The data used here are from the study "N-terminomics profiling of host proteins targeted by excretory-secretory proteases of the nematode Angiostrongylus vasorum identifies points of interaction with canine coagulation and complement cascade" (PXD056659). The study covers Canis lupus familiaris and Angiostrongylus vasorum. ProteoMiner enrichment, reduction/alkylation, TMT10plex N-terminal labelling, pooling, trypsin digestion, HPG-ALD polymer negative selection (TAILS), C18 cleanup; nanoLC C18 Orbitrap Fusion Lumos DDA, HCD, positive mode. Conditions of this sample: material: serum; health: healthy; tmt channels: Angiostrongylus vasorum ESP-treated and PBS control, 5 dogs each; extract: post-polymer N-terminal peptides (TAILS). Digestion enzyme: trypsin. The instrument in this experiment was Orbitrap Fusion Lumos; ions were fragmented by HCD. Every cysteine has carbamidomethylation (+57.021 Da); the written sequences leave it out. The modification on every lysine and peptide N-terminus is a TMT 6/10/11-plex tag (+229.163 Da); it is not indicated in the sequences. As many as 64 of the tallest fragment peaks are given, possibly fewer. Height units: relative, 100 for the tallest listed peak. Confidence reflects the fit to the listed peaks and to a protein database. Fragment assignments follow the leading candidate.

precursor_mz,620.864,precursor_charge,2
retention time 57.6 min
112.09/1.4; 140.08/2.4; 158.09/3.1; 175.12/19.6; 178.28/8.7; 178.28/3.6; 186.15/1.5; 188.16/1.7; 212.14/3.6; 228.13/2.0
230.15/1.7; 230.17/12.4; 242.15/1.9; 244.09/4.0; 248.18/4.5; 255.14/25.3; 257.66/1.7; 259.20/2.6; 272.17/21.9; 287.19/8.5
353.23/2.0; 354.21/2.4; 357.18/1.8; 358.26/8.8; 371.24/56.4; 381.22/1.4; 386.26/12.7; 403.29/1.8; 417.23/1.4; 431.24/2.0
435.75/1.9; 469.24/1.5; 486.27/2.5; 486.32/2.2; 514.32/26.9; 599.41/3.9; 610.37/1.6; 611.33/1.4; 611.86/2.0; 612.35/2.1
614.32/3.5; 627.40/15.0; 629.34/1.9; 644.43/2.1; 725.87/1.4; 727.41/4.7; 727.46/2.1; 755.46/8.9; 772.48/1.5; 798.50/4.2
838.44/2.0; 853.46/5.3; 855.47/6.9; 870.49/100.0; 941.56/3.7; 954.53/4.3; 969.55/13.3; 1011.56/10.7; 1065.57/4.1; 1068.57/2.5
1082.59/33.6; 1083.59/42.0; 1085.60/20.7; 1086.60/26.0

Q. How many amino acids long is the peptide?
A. Residues: 9.

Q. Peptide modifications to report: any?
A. No modifications to list.

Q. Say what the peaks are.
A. [(175.12, "y1"), (272.17, "y2"), (371.24, "y3"), (486.27, "y4"), (614.32, "y5"), (727.41, "y6"), (855.47, "y7"), (954.53, "y8"), (287.19, "b1"), (386.26, "b2"), (514.32, "b3"), (627.40, "b4"), (755.46, "b5"), (870.49, "b6"), (969.55, "b7"), (158.09, "y1-NH3"), (255.14, "y2-NH3"), (353.23, "y3-H2O"), (354.21, "y3-NH3"), (469.24, "y4-NH3"), (838.44, "y7-NH3"), (610.37, "b4-NH3"), (853.46, "b6-NH3"), (259.20, "a1"), (358.26, "a2"), (486.32, "a3"), (599.41, "a4"), (727.46, "a5"), (941.56, "a7"), (611.86, "prec-H2O++"), (612.35, "prec-NH3++"), (228.13, "int. VQ"), (242.15, "int. QL"), (244.09, "int. QD"), (357.18, "int. LQD"), (112.09, "R-NH3 immonium"), (230.17, "cleaved tag")]

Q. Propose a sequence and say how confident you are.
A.
#1 GVQLQDVPR: 0.99

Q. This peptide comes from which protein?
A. C4a anaphylatoxin (LOC481722, A0A8P0PB17, Canis lupus), residues 193 to 201 (not unique: other genes encoding it, 1).

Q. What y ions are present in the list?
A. y1, y2, y3, y4, y5, y6, y7 and y8.

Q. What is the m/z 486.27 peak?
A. The annotation at m/z 486.27 is y4, which stands for the last 4 residues (DVPR), charge 1+.

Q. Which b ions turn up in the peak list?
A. b1, b2, b3, b4, b5, b6 and b7.